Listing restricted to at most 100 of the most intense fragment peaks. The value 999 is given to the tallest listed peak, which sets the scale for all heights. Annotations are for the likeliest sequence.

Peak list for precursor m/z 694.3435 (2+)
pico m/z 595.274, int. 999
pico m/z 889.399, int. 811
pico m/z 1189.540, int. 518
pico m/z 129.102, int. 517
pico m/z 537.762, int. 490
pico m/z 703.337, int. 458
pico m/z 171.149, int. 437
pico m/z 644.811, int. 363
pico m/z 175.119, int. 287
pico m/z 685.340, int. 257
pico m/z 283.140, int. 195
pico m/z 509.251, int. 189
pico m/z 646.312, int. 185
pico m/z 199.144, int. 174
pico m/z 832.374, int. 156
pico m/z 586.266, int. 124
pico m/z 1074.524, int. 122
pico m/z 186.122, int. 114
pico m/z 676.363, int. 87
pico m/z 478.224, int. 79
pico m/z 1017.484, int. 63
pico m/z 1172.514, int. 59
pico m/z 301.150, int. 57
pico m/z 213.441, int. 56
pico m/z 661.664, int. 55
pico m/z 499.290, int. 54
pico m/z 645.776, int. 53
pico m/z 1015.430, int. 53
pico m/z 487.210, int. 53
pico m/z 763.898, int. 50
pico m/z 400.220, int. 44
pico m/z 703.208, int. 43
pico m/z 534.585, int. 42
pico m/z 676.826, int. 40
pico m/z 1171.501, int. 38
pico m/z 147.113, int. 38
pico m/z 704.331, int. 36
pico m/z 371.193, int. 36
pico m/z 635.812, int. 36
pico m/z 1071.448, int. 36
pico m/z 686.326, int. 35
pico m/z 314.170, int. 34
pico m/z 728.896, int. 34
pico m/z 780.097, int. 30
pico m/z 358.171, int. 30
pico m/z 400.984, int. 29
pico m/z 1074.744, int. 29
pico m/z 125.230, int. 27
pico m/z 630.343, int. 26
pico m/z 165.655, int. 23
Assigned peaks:
ion	m/z
y1 +R	175.12
y4 +STD	478.22
y6 +PA	646.31
y7 +G	703.34
y8 +E	832.37
y9 +G	889.40
y10 +K	1017.48
y10²⁺	509.25
y11 +G	1074.52
y11²⁺	537.76
y12 +N(+0.98)	1189.54
y12²⁺	595.27
y13²⁺ +V	644.81
b2 +VV	199.14
b3 +N(+0.98)	314.17
b4 +G	371.19
b5 +K	499.29
b7 +GE	685.34
y12-NH3	1172.51
y12-H2O²⁺	586.27
y13-H2O²⁺	635.81
a2	171.15
int(GK)	186.12
int(N(+0.98)GK)	301.15
int(N(+0.98)GKG)	358.17
int(VN(+0.98)GK)	400.22
Proposed sequence: VVN(+0.98)GKGEGPASTDR (very high)
Modified residues: deamidation on N3
Calculated mass: 1386.6739 Da
Explained intensity: 79%
Cleavages seen: 10 of 13
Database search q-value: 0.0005
Taxon: Mus musculus
Measured neutral mass: 1386.672 Da
Residues whose order the peaks leave open: P9-A10, S11-D13

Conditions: The sample derives from Mus musculus. Recorded for this sample: genotype: wild type; material: forebrain; extract: integral membrane fraction (carbonate-extracted); time: adult. The digestion used trypsin.